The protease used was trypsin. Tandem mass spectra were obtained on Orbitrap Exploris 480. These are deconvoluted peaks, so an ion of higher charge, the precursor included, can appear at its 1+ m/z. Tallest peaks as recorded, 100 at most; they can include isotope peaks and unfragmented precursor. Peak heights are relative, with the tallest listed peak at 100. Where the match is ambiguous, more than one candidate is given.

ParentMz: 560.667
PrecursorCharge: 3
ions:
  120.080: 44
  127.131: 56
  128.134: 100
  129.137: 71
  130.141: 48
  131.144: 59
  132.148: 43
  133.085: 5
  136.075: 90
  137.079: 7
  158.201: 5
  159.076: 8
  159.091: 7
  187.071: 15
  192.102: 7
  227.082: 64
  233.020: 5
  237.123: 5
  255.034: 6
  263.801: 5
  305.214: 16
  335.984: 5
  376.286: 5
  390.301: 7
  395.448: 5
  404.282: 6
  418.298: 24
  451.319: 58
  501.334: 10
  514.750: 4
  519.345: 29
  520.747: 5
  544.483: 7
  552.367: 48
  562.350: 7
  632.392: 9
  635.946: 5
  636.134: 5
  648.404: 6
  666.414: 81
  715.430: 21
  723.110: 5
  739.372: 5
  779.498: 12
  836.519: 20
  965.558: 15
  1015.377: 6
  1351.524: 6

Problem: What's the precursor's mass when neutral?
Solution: Subtract 1.00728 from the m/z and multiply the result by 3: 1678.979 Da.

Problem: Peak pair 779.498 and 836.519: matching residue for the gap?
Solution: The interval measures 57.021 and matches glycine (G), residue mass 57.021.

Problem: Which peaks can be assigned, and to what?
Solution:
451.319,y1 +K(tmtpro)
552.367,y2 +T
715.430,y3 +Y
418.298,b1 +(tmtpro)-L
519.345,b2 +T
666.414,b3 +F
779.498,b4 +L
836.519,b5 +G
965.558,b6 +E
501.334,b2-H2O
648.404,b3-H2O
390.301,a1
159.076,int(GE-CO)
187.071,int(GE)
120.080,imm F
136.075,imm Y
305.214,intact tag
127.131,reporter
128.134,reporter
129.137,reporter
130.141,reporter
131.144,reporter
132.148,reporter
137.079,imm Y iso1

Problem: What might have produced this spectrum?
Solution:
* (tmtpro)-LTFLGEYTK(tmtpro) (confidence 0.99)